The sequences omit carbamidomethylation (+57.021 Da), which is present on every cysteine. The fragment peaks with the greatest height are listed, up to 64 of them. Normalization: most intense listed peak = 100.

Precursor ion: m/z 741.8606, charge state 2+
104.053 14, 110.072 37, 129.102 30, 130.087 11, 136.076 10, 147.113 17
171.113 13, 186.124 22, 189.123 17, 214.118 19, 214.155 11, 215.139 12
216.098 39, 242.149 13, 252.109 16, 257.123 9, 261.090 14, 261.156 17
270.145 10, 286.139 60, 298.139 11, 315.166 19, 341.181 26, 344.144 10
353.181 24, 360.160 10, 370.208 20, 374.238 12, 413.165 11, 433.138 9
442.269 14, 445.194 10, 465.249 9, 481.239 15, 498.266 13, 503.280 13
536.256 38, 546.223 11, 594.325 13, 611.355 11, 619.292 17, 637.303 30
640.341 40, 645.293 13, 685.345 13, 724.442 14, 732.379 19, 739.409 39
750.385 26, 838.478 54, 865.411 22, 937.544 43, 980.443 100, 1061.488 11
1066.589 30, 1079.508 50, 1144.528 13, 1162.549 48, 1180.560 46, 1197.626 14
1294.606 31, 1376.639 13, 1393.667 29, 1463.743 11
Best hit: HNGNITLDDVTNVA (near certain)
Molecular formula: C61H99N19O24; Calculated mass: 1481.7110 Da; Matched intensity: 54%; Bonds covered: 10 of 13; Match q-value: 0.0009; Neutral mass: 1481.707 Da; Specificity: one end was not made by the enzyme; Order not fixed by the main ion series: H1-N2, G3-I5
Assigned peaks: {"imm. H": 110.07, "y2-H2O": 171.11, "internal NV-CO": 186.12, "y2": 189.12, "internal NV": 214.12, "internal IT": 215.14, "internal TN": 216.10, "b2": 252.11, "y3-NH3": 286.14, "internal VTN": 315.17, "internal LDD": 344.14, "internal TLDD": 445.19, "y5": 503.28, "b5": 536.26, "b6-H2O": 619.29, "b6": 637.30, "b7-H2O": 732.38, "b7": 750.39, "b8": 865.41, "b9": 980.44, "b10-H2O": 1061.49, "b10": 1079.51, "b11-H2O": 1162.55, "b11": 1180.56, "b12": 1294.61, "b13-NH3": 1376.64, "b13": 1393.67}

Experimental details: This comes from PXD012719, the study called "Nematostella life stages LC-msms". Sample source (organism): Nematostella vectensis. The peptides result from digestion with trypsin. Instrument for these spectra: Q Exactive. Charge deconvolution was applied to those fragments whose charge was readable.